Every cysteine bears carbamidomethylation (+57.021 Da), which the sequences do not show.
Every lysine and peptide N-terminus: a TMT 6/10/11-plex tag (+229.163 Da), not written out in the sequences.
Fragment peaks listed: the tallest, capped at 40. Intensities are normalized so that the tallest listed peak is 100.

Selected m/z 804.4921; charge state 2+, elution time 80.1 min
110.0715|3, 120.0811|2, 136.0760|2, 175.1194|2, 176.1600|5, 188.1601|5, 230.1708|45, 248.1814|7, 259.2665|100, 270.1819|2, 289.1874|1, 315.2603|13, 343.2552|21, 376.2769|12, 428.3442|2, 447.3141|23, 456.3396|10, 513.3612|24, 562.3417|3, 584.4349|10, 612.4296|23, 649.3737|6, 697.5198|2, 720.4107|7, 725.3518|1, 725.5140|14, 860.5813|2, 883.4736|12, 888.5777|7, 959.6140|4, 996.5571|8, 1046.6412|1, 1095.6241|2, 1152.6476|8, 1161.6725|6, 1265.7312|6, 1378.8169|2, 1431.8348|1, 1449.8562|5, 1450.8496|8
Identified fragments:
- 376.2769: y1
- 447.3141: y2
- 562.3417: y3
- 649.3737: y4
- 720.4107: y5
- 883.4736: y6
- 996.5571: y7
- 1095.6241: y8
- 1152.6476: y9
- 1265.7312: y10
- 343.2552: b1
- 456.3396: b2
- 513.3612: b3
- 612.4296: b4
- 725.5140: b5
- 888.5777: b6
- 959.6140: b7
- 1046.6412: b8
- 1161.6725: b9
- 315.2603: a1
- 428.3442: a2
- 584.4349: a4
- 697.5198: a5
- 860.5813: a6
- 270.1819: int(LGV)
- 136.0760: Imm-Y
- 230.1708: cleaved tag
Top candidate: LLGVIYASDAK [almost certain]
PTMs: only the fixed ones
Mass error: -0.2 ppm
Bond coverage: 10 of 10
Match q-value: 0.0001
Taxon: Bacillus subtilis

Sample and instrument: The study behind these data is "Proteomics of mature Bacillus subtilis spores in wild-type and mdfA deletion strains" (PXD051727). The biological material was derived from Bacillus subtilis PY79. Conditions of this sample: strain: PY79; material: mature spores; extract: high pH reversed-phase peptide fraction; fraction: 6. The protease here was trypsin. The spectra were recorded on Orbitrap Fusion.